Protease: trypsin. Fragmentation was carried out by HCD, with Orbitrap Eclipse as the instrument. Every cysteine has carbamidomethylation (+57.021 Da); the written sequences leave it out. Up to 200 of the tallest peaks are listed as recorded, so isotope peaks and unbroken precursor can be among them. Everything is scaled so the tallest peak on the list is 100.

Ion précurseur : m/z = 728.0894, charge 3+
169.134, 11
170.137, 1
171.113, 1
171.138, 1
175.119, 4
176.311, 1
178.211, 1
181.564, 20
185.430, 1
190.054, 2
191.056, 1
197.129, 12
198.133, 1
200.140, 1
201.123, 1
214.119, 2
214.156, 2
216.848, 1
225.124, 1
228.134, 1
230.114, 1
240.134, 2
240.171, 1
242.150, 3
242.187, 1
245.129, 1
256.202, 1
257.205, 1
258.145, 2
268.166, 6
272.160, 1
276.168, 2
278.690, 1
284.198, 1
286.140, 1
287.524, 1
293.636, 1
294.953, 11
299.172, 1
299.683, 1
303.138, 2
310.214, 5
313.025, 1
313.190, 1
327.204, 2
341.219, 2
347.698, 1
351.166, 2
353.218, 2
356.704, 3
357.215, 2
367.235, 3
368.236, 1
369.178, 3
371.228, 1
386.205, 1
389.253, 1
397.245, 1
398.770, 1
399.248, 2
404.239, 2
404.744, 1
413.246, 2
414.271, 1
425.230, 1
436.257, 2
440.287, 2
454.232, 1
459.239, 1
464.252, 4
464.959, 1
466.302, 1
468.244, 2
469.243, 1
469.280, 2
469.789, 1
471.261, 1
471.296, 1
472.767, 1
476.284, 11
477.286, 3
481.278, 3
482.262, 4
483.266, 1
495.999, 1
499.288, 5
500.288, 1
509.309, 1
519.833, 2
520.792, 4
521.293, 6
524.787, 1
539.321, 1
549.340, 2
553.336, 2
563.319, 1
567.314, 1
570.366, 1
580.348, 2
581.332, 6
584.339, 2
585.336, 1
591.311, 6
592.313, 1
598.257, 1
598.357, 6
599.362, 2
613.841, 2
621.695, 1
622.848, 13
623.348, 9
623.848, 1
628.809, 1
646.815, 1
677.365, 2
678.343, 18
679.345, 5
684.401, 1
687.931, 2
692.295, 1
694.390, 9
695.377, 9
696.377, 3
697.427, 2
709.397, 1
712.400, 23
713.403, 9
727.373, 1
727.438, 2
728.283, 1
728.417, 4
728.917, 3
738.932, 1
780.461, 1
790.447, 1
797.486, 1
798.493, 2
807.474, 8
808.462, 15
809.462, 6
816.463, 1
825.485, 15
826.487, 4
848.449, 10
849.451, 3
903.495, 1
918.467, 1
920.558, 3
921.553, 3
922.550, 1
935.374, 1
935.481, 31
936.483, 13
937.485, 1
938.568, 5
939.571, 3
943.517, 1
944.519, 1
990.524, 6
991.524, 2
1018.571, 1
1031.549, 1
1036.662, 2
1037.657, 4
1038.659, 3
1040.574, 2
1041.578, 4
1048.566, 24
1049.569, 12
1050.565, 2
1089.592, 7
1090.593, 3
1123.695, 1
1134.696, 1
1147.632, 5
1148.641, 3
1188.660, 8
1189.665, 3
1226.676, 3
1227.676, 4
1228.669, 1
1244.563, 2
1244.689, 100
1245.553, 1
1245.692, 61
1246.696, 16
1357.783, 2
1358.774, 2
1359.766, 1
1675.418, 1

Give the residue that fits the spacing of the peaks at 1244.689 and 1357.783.
The gap comes to 113.094. The residue that fits is leucine or isoleucine (L/I), residue mass 113.084.

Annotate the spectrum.
175.119 → y1
276.168 → y2
389.253 → y3
476.284 → y4
591.311 → y5
678.343 → y6
848.449 → y7
935.481 → y8
468.244 → y8^2+
1048.566 → y9
524.787 → y9^2+
1147.632 → y10
1244.689 → y11
622.848 → y11^2+
1357.783 → y12
242.150 → b2
299.172 → b3
386.205 → b4
499.288 → b5
598.357 → b6
712.400 → b7
825.485 → b8
938.568 → b9
1134.696 → b11
459.239 → y8-H2O^2+
1226.676 → y11-H2O
613.841 → y11-H2O^2+
225.124 → b2-NH3
369.178 → b4-NH3
481.278 → b5-H2O
482.262 → b5-NH3
580.348 → b6-H2O
581.332 → b6-NH3
694.390 → b7-H2O
695.377 → b7-NH3
807.474 → b8-H2O
808.462 → b8-NH3
920.558 → b9-H2O
214.156 → a2
471.296 → a5
570.366 → a6
684.401 → a7
797.486 → a8
169.134 → int PV-CO
171.113 → int LG
197.129 → int PV
200.140 → int NI-CO
201.123 → int SL
214.119 → int VN
228.134 → int NI
240.134 → int SK(+42.01)-H2O
258.145 → int SK(+42.01)
310.214 → int IPV
327.204 → int LVN
341.219 → int NII
353.218 → int ISK(+42.01)-H2O
357.215 → int GSLV
371.228 → int ISK(+42.01)
397.245 → int PVIS
440.287 → int LVNI
170.137 → int PV-CO isotope
198.133 → int PV isotope
477.286 → y4 isotope
483.266 → b5-NH3 isotope
500.288 → b5 isotope
592.313 → y5 isotope
599.362 → b6 isotope
623.348 → y11^2+ isotope
623.848 → y11^2+ 2nd isotope
679.345 → y6 isotope
696.377 → b7-NH3 isotope
713.403 → b7 isotope
809.462 → b8-NH3 isotope
826.487 → b8 isotope
849.451 → y7 isotope
936.483 → y8 isotope
937.485 → y8 2nd isotope
939.571 → b9 isotope
1049.569 → y9 isotope
1050.565 → y9 2nd isotope
1148.641 → y10 isotope
1227.676 → y11-H2O isotope
1228.669 → y11-H2O 2nd isotope
1245.692 → y11 isotope
1246.696 → y11 2nd isotope

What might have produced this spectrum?
QLGSLVNIIPVISK(+42.01)SDSLTR - 0.99

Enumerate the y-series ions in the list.
y1, y2, y3, y4, y5, y6, y7, y8, y9, y10, y11 and y12.

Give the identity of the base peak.
The m/z 1244.689 peak is y11, meaning the last 11 residues (PVISKSDSLTR), charge 1+.

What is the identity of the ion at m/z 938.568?
Identity of m/z 938.568: b9 - the first 9 residues (QLGSLVNII), charge 1+.